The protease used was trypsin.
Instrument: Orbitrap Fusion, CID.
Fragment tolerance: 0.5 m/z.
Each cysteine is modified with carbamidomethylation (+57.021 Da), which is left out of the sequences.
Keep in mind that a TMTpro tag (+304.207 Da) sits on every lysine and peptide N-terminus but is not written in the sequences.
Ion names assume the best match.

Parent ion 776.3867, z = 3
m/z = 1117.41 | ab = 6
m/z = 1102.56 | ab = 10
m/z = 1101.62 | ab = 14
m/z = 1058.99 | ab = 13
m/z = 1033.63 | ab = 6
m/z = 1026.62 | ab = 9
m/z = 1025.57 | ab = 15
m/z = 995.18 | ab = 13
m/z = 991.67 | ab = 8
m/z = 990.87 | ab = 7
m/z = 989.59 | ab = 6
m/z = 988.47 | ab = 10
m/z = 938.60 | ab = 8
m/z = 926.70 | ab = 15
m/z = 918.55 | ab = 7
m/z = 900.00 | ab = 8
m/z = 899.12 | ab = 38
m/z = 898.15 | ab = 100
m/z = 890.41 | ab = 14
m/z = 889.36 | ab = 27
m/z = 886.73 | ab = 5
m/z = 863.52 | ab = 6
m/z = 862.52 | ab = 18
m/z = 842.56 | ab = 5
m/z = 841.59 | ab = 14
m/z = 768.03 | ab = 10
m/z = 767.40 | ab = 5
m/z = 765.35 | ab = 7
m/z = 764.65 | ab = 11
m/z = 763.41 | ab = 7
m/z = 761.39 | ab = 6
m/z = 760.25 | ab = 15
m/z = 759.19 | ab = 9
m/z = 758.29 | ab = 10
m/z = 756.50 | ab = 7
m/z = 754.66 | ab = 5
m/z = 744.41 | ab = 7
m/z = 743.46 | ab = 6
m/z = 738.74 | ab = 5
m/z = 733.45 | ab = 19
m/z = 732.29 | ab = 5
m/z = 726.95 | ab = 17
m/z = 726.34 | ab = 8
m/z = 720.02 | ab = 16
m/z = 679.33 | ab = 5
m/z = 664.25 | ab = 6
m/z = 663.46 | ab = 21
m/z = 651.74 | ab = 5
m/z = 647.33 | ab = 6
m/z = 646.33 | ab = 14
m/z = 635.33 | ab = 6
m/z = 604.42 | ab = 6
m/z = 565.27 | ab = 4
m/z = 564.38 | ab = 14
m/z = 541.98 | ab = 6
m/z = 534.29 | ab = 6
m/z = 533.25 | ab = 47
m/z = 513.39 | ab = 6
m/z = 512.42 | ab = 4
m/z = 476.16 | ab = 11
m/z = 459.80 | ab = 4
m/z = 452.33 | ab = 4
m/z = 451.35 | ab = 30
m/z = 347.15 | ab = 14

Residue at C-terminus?
Arginine, written R.

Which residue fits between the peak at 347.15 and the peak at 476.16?
Subtraction gives 129.01, which matches the residue mass of glutamate (E) (129.04).

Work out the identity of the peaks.
347.15 = y3 | 476.16 = y4 | 533.25 = y5 | 646.33 = y6 | 889.36 = y8 | 651.74 = y12++ | 604.42 = b3 | 1025.57 = b6 | 663.46 = b9++ | 720.02 = b10++ | 841.59 = b12++ | 898.15 = b13++ | 926.70 = b14++ | 733.45 = b4 or y13++ | 862.52 = b5 or y15++ | 534.29 = y5 13C | 647.33 = y6 13C | 890.41 = y8 13C | 1026.62 = b6 13C

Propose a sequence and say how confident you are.
SVLEEYGQDLDQLGEGDR (0.99)

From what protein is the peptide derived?
Neuralized-like protein 4 (NEURL4, Q96JN8), residues 141 to 158.

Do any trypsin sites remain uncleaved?
None.

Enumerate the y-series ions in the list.
y3, y4, y5, y6, y8 and y12.